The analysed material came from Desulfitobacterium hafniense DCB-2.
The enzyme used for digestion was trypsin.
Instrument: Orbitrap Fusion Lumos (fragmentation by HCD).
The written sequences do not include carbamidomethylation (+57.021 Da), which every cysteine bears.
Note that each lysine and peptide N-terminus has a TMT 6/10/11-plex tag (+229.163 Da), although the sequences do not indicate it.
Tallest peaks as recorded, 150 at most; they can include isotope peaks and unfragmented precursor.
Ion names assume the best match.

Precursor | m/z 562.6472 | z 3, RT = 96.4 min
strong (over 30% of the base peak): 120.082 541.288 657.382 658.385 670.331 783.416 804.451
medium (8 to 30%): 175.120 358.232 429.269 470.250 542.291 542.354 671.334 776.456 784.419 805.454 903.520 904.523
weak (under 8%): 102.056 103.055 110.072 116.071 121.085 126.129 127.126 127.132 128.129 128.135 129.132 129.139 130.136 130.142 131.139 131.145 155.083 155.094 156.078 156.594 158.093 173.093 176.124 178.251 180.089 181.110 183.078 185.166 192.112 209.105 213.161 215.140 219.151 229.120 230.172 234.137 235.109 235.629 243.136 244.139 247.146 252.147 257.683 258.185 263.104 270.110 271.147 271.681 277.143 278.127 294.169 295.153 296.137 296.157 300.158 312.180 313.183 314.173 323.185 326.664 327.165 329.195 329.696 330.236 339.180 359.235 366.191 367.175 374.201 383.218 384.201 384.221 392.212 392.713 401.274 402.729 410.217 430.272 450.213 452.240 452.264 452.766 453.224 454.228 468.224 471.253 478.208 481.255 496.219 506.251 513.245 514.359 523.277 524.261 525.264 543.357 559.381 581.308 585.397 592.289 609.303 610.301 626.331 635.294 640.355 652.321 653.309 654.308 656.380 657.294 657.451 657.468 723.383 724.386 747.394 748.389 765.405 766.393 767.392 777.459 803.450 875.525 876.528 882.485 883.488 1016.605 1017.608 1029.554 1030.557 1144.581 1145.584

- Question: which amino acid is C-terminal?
  Arginine (R)

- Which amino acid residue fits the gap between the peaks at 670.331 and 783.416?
  The match is leucine or isoleucine (L/I): gap 113.085, residue mass 113.084.

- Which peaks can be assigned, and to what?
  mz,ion
175.12,y1
312.18,y2
156.59,y2^2
383.22,y3
192.11,y3^2
470.25,y4
235.63,y4^2
541.29,y5
271.15,y5^2
670.33,y6
783.42,y7
392.21,y7^2
882.49,y8
1029.55,y9
1144.58,y10
358.23,b1
429.27,b2
542.35,b3
657.38,b4
804.45,b5
903.52,b6
1016.61,b7
158.09,y1-17
294.17,y2-18
295.15,y2-17
366.19,y3-17
452.24,y4-18
453.22,y4-17
523.28,y5-18
524.26,y5-17
652.32,y6-18
653.31,y6-17
326.66,y6-18^2
765.41,y7-18
766.39,y7-17
640.36,b4-17
330.24,a1
401.27,a2
514.36,a3
776.46,a5
875.53,a6
181.11,int AH-28
185.17,int VL-28
209.11,int AH
213.16,int VL
215.14,int LE-28
219.15,int FV-28
229.12,int ID
235.11,int DF-28
243.14,int LE
247.15,int FV
263.10,int DF
278.13,int SAH-18
296.14,int SAH
300.16,int AID
314.17,int LEA
367.18,int ASAH
102.06,imm E
110.07,imm H
120.08,imm F
230.17,tag ion
126.13,reporter
127.13,reporter
127.13,reporter
128.13,reporter
128.14,reporter
129.13,reporter
129.14,reporter
130.14,reporter
130.14,reporter
131.14,reporter
131.15,reporter
121.09,imm F 13C
176.12,y1 13C
244.14,int LE 13C
296.16,y2-17 13C
313.18,y2 13C
327.17,y6-18^2 13C
359.24,b1 13C
384.22,y3 13C
392.71,y7^2 13C
430.27,b2 13C
454.23,y4-17 13C
471.25,y4 13C
525.26,y5-17 13C
542.29,y5 13C
543.36,b3 13C
654.31,y6-17 13C
658.39,b4 13C
671.33,y6 13C
767.39,y7-17 13C
777.46,a5 13C
784.42,y7 13C
805.45,b5 13C
876.53,a6 13C
883.49,y8 13C
904.52,b6 13C
1017.61,b7 13C
1030.56,y9 13C
1145.58,y10 13C

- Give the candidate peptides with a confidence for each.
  {"QAIDFVLEASAHR": "99%"}